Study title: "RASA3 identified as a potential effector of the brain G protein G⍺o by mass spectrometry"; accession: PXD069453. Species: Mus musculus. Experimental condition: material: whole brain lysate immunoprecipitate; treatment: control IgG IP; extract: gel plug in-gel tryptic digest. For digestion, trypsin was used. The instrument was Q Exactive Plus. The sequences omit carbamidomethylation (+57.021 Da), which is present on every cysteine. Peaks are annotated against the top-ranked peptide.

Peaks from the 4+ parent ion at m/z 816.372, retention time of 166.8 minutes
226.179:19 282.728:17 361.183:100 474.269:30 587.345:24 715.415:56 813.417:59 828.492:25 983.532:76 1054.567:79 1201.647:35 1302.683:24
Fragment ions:
361.18	y3
474.27	y4
587.35	y5
715.42	y6
828.49	y7
ID: AGQSTEEEM[Oxidation]YNNESAGPAFEEFLQLLGER
Assignment confidence: tentative
Observed mass: 3261.459 Da